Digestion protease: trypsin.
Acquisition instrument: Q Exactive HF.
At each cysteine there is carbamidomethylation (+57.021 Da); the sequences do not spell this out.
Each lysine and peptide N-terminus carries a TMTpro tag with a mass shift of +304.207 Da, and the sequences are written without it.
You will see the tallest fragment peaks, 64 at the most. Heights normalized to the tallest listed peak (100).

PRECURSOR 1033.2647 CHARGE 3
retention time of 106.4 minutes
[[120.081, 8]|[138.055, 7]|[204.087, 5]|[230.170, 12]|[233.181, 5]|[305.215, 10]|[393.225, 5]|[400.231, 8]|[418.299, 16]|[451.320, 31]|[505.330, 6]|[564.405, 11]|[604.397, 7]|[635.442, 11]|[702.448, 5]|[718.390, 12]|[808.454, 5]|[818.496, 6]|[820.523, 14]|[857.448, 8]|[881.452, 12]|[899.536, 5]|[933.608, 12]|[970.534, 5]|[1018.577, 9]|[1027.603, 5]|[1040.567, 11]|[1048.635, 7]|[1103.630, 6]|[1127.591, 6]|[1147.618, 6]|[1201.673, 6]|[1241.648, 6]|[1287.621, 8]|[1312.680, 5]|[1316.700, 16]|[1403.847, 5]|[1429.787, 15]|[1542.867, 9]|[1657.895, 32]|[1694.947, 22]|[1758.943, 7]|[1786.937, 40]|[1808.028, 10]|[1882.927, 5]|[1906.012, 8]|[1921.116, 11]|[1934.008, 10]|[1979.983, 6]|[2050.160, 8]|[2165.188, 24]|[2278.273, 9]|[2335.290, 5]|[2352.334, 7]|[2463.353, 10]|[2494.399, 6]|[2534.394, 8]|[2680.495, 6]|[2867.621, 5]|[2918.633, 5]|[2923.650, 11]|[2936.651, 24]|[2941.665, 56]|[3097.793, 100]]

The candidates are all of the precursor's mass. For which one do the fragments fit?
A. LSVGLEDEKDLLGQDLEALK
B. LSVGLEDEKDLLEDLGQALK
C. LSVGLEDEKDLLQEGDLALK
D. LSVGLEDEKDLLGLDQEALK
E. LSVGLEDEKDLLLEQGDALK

B

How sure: 99%
Fragment assignments:
cleaved tag 305.215
b(1) 418.299
y(1) 451.320
b(2) 505.330
y(2) 564.405
b(3) 604.397
y(3) 635.442
y(5) 820.523
y(6) 933.608
b(7) 1018.577
y(7) 1048.635
b(8) 1147.618
y(10) 1403.847
b(10) 1694.947
b(11) 1808.028
b(12) 1921.116
b(13) 2050.160
b(14) 2165.188
b(15) 2278.273
b(16) 2335.290
b(17) 2463.353
y(17) 2494.399
b(18) 2534.394
y(19) 2680.495
prec 3097.793